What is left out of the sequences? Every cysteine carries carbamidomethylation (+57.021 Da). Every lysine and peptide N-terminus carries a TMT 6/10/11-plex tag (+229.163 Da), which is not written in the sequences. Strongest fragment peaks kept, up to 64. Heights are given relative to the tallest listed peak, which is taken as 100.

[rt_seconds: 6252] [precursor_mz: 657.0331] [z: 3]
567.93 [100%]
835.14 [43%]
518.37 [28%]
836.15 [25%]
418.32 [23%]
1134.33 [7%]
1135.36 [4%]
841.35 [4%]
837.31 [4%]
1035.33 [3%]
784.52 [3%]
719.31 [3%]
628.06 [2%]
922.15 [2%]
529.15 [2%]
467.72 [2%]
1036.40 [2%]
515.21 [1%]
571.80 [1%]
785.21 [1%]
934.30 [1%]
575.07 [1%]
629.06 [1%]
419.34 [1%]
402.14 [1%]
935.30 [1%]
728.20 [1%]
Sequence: EFSITDLVPYSVTLR [90%]
PTMs: only the fixed ones
Elemental formula: C88[13C]4H146N19[15N]O27
Mass error: +0.2 ppm
Matched intensity: 90%
Bond coverage: 4 of 14
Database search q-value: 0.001
From protein: Heat shock 70 kDa protein 4L (Hspa4l, P48722)
Observed mass: 1968.077 Da
Residues whose order the peaks leave open: E1-D6, P9-T13, L14-R15
Identified fragments: b8^2 (567.93), y7 (835.14), b7^2 (518.37), y7 M+1 (836.15), y7^2 (418.32), b8 (1134.33), b8 M+1 (1135.36), b13^2 (841.35), b7 (1035.33), b6 (922.15), b7 M+1 (1036.40), y8 (934.30)

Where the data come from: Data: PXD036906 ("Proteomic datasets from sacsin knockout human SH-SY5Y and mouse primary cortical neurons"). The analysed material came from Mus musculus. The proteins were cleaved with trypsin. Peptides were fragmented with CID. Fragment masses are of low resolution, good to about 0.5 m/z.